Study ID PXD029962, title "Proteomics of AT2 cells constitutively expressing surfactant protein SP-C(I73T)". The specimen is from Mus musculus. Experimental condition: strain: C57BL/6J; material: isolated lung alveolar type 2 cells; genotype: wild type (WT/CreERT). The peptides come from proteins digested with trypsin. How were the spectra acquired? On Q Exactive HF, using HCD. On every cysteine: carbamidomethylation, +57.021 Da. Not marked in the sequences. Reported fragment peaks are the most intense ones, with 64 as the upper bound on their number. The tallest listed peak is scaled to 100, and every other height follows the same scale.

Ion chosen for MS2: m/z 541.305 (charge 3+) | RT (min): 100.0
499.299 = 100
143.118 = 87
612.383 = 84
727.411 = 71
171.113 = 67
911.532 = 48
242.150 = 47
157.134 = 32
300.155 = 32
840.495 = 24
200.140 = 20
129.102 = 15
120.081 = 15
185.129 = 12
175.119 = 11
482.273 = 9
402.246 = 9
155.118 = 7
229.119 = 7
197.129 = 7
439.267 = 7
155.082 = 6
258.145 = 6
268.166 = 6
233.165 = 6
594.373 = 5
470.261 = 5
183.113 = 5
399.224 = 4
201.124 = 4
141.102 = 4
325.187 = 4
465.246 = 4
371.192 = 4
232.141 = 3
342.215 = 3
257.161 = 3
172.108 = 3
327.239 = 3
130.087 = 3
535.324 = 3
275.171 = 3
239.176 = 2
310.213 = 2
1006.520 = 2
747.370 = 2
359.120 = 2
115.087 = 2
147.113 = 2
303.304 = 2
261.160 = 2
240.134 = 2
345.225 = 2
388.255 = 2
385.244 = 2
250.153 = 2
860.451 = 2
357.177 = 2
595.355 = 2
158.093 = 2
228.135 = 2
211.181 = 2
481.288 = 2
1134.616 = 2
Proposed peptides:
1. NIFLKDQDIFIQK (90%)
PTMs: none
Explained intensity: 10%
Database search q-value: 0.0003
From protein: Biliverdin reductase A (Blvra, Q9CY64)
Protein positions: 248-260
Species: Mus musculus
Peak labels:
499.299 = 100 = none
143.118 = 87 = none
612.383 = 84 = none
727.411 = 71 = none
171.113 = 67 = none
911.532 = 48 = none
242.150 = 47 = none
157.134 = 32 = none
300.155 = 32 = none
840.495 = 24 = none
200.140 = 20 = a2
129.102 = 15 = y1-H2O
120.081 = 15 = Imm-F
185.129 = 12 = none
175.119 = 11 = none
482.273 = 9 = none
402.246 = 9 = none
155.118 = 7 = none
229.119 = 7 = none
197.129 = 7 = none
439.267 = 7 = none
155.082 = 6 = none
258.145 = 6 = y2-NH3
268.166 = 6 = y4++
233.165 = 6 = none
594.373 = 5 = none
470.261 = 5 = none
183.113 = 5 = none
399.224 = 4 = none
201.124 = 4 = none
141.102 = 4 = none
325.187 = 4 = none
465.246 = 4 = none
371.192 = 4 = none
232.141 = 3 = none
342.215 = 3 = none
257.161 = 3 = y2-H2O
172.108 = 3 = none
327.239 = 3 = none
130.087 = 3 = y1-NH3
535.324 = 3 = y4
275.171 = 3 = y2
239.176 = 2 = none
310.213 = 2 = none
1006.520 = 2 = y8
747.370 = 2 = none
359.120 = 2 = none
115.087 = 2 = none
147.113 = 2 = y1
303.304 = 2 = none
261.160 = 2 = none
240.134 = 2 = none
345.225 = 2 = none
388.255 = 2 = y3
385.244 = 2 = none
250.153 = 2 = none
860.451 = 2 = none
357.177 = 2 = none
595.355 = 2 = none
158.093 = 2 = none
228.135 = 2 = b2
211.181 = 2 = none
481.288 = 2 = none
1134.616 = 2 = y9